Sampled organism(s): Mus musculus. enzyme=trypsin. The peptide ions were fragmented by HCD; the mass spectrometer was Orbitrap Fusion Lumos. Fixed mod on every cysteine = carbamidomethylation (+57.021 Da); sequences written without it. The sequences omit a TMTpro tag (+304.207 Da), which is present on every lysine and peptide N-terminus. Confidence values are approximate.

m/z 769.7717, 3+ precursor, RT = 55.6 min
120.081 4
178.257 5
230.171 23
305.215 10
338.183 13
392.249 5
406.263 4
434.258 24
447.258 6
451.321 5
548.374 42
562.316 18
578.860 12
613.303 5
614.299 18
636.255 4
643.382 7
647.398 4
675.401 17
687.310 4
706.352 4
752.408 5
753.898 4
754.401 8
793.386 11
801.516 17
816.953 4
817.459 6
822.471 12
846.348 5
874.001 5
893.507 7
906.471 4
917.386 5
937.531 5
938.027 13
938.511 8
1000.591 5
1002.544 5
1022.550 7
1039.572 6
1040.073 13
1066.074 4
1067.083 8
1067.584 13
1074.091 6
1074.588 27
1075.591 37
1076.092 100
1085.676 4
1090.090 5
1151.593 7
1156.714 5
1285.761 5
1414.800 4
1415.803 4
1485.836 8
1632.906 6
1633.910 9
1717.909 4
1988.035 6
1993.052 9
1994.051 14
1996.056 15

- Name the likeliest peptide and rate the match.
  EQLFAEEAGARPGVPK - 99%

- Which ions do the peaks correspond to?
  - y1+, 451.321
- y2+, 548.374
- y5+, 801.516
- y8+, 1085.676
- y9+, 1156.714
- y9++, 578.860
- y10+, 1285.761
- y10++, 643.382
- y11+, 1414.800
- y12+, 1485.836
- y13+, 1632.906
- y13++, 816.953
- y15++, 937.531
- b1+, 434.258
- b2+, 562.316
- b3+, 675.401
- b4+, 822.471
- b5+, 893.507
- b6+, 1022.550
- b7+, 1151.593
- b11++, 753.898
- a1+, 406.263
- imm F, 120.081
- tag ion, 305.215
- y13++ isotope, 817.459
- y11+ isotope, 1415.803
- y13+ isotope, 1633.910

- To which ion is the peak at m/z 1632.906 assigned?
  For m/z 1632.906, the assignment is y13+: the last 13 residues (FAEEAGARPGVPK), charge 1+.

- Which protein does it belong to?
  von Willebrand factor A domain-containing protein 1 (Vwa1, Q8R2Z5), residues 122 to 137.

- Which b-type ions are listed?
  b1, b2, b3, b4, b5, b6, b7 and b11.